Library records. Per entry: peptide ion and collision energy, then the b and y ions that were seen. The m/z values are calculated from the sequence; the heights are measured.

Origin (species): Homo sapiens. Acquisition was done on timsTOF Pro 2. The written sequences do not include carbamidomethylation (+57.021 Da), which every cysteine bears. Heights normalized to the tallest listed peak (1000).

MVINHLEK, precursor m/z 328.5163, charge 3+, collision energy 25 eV
(263.65 38) = y4(2+)
(276.16 353) = y2
(389.24 996) = y3
(526.30 702) = y4
(640.34 1000) = y5
(753.43 349) = y6

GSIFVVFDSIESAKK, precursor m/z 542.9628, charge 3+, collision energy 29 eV
(275.21 447) = y2
(512.77 645) = y9(2+)
(562.30 638) = y10(2+)
(562.32 480) = y5
(611.84 368) = y11(2+)
(675.40 783) = y6
(685.37 559) = y12(2+)
(741.91 382) = y13(2+)
(762.44 638) = y7
(877.46 520) = y8
(1024.53 1000) = y9
(1123.60 230) = y10

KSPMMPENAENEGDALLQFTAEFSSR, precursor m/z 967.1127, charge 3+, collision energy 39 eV
(472.73 758) = y8(2+)
(496.25 492) = y4
(575.27 789) = b5
(625.29 875) = y5
(672.32 422) = b6
(679.79 883) = b12(2+)
(685.36 1000) = y12(2+)
(696.33 672) = y6
(765.81 711) = b14(2+)
(771.38 891) = y14(2+)
(797.38 148) = y7
(801.33 633) = b15(2+)
(801.36 695) = b7
(914.42 453) = b17(2+)
(915.41 547) = b8
(944.45 633) = y8
(957.45 562) = y17(2+)
(978.45 672) = b18(2+)
(1072.51 891) = y9
(1102.50 406) = b20(2+)
(1163.04 492) = y21(2+)
(1276.08 328) = b23(2+)
(1541.76 453) = y14

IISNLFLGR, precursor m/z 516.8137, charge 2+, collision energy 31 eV
(314.21 99) = b3
(345.22 181) = y3
(428.25 111) = b4
(492.29 143) = y4
(541.33 33) = b5
(605.38 105) = y5
(688.40 72) = b6
(719.42 204) = y6
(806.45 1000) = y7
(919.54 235) = y8

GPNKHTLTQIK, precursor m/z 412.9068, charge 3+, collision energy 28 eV
(388.26 83) = y3
(397.22 689) = b4
(425.23 759) = b8(2+)
(489.26 759) = b9(2+)
(489.30 1000) = y4
(534.28 697) = b5
(541.82 1000) = y9(2+)
(590.35 634) = y10(2+)
(602.39 545) = y5
(635.33 510) = b6
(703.43 483) = y6
(748.41 166) = b7
(840.49 855) = y7
(849.46 283) = b8

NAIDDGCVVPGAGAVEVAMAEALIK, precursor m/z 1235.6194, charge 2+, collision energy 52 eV
(299.17 131) = b3
(373.28 278) = y3
(414.20 216) = b4
(444.32 441) = y4
(529.23 241) = b5
(573.36 563) = y5
(586.25 106) = b6
(644.40 478) = y6
(746.28 1000) = b7
(775.44 159) = y7
(845.35 571) = b8
(846.48 355) = y8
(944.41 886) = b9
(945.54 37) = y9
(1041.47 110) = b10
(1074.59 384) = y10
(1098.49 192) = b11
(1169.53 249) = b12
(1173.65 208) = y11
(1226.55 135) = b13
(1297.58 171) = b14
(1301.71 249) = y13
(1396.65 253) = b15
(1525.70 249) = b16
(1526.82 326) = y16
(1624.76 249) = b17
(1625.89 82) = y17

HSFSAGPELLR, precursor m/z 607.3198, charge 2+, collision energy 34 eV
(225.10 1000) = b2
(587.26 714) = b6
(842.47 1000) = y8
(926.44 571) = b9
(989.54 571) = y9
(1076.57 881) = y10

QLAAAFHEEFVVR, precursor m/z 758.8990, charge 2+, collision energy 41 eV
(242.15 381) = b2
(274.19 112) = y2
(313.19 367) = b3
(373.26 594) = y3
(384.22 317) = b4
(455.26 651) = b5
(520.32 259) = y4
(602.33 191) = b6
(649.37 302) = y5
(739.39 180) = b7
(778.41 1000) = y6
(868.43 277) = b8
(915.47 464) = y7
(997.47 302) = b9
(1062.54 698) = y8
(1133.57 511) = y9
(1144.54 32) = b10
(1204.61 277) = y10
(1275.65 327) = y11
(1342.68 324) = b12

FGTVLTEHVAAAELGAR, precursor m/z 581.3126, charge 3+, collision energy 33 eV
(306.14 67) = b3
(416.26 262) = y4
(497.78 211) = y10(2+)
(545.30 226) = y5
(562.30 155) = y11(2+)
(612.82 204) = y12(2+)
(616.34 299) = y6
(619.34 149) = b6
(669.36 503) = y13(2+)
(687.38 291) = y7
(718.90 200) = y14(2+)
(720.38 80) = b14(2+)
(758.42 1000) = y8
(784.41 180) = b16(2+)
(797.93 466) = y16(2+)
(857.48 173) = y9
(885.45 197) = b8
(984.51 219) = b9
(994.54 193) = y10
(1123.59 67) = y11
(1224.63 113) = y12
(1337.72 95) = y13